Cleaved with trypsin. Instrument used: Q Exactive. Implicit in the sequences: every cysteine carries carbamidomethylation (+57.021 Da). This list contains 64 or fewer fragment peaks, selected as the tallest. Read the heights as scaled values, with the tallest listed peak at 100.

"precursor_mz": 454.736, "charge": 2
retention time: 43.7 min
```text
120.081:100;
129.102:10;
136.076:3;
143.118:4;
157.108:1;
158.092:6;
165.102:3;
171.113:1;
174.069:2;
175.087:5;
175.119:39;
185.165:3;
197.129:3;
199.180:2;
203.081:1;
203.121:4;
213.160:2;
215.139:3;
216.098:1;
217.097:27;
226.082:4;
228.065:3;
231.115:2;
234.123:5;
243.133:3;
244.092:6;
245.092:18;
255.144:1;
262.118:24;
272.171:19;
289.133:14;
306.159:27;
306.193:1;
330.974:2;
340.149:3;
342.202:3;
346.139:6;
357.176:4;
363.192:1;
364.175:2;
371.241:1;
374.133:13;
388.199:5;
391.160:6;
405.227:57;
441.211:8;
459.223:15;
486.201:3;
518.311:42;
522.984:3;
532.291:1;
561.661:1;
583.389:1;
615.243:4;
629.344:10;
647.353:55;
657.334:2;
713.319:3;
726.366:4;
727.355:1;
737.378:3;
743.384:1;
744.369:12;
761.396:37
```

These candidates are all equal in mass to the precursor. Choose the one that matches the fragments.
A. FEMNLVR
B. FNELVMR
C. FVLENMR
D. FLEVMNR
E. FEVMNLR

B.

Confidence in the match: confident
Fragment ions: immonium F 120.08, y1-H2O+ 157.11, y1-NH3+ 158.09, y1+ 175.12, int LV-CO 185.17, int VM-CO 203.12, int LV 213.16, int EL-CO 215.14, int NE-CO 216.10, int NE-H2O 226.08, int VM 231.12, a2+ 234.12, int EL 243.13, int NE 244.09, b2-NH3+ 245.09, b2+ 262.12, y2-NH3+ 289.13, y2+ 306.16, int ELV 342.20, int NEL 357.18, b3-NH3+ 374.13, y3-NH3+ 388.20, b3+ 391.16, y3+ 405.23, y4+ 518.31, y5-H2O+ 629.34, y5+ 647.35, y6-H2O+ 743.38, y6-NH3+ 744.37, y6+ 761.40